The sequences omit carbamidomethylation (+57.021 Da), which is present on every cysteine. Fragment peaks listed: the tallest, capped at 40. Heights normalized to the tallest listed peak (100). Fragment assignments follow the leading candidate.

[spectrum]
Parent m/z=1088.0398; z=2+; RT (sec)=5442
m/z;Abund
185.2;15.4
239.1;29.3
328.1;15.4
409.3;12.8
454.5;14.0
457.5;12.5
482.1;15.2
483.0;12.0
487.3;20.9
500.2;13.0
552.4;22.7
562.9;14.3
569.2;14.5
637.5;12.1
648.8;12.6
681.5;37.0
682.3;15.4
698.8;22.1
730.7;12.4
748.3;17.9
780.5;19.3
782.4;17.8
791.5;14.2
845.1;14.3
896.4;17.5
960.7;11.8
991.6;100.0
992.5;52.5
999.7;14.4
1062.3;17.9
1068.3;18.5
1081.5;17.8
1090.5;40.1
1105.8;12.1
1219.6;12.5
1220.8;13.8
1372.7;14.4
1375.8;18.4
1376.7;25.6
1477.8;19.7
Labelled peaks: 185.2 a2, 328.1 b3, 482.1 b5-NH3, 552.4 b6-H2O, 681.5 b7-H2O, 782.4 b8-H2O, 991.6 y8, 992.5 y8 13C, 1090.5 y9, 1219.6 y10, 1375.8 y12, 1477.8 b15-H2O
Leading candidate: VIDGNAETGVEVPDVWTFAR
Confidence: good
Monoisotopic mass: 2174.0644 Da; Cleavages seen: 5 of 19; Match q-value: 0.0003; Measured neutral mass: 2174.065 Da; Residues the ladder does not order: V1-D3, G4-T8, G9-V10, P13-R20

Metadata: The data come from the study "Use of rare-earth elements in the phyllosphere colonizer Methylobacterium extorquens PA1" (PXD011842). Origin (species): Methylorubrum extorquens PA1. Sample conditions: strain: PA1; material: bacterial cells. Enzyme: trypsin. Note that the data were acquired on Orbitrap Fusion with HCD fragmentation. Expect fragment mass errors of up to 0.5 m/z.